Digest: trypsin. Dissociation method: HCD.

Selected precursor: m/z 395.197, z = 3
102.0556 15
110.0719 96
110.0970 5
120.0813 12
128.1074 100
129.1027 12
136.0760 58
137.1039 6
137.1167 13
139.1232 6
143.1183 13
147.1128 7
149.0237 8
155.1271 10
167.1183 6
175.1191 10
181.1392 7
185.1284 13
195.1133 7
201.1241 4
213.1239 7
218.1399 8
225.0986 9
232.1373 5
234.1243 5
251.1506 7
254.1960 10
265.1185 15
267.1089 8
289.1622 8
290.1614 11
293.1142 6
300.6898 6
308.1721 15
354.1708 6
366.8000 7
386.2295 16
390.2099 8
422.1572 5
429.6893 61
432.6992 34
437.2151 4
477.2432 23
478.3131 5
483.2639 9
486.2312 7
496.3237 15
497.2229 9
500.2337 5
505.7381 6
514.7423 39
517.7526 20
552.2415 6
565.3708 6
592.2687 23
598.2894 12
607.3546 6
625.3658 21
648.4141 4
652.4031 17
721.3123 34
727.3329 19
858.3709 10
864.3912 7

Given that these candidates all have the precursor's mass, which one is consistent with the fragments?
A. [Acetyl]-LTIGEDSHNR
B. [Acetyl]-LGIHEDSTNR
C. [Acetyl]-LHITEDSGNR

Answer B: [Acetyl]-LGIHEDSTNR.

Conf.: secure, 99%
Interpreted peaks:
mz,ion
175.1191,y1
289.1622,y2
390.2099,y3
477.2432,y4
592.2687,y5
721.3123,y6
858.3709,y7
429.6893,y7++
486.2312,y8++
514.7423,y9++
213.1239,b2
232.1373,b4++
354.1708,b6++
505.7381,y9-H2O++
195.1133,b2-H2O
128.1074,a1
185.1284,a2
251.1506,int IH
267.1089,int HE
308.1721,int GIH
437.2151,int GIHE
102.0556,imm E
110.0719,imm H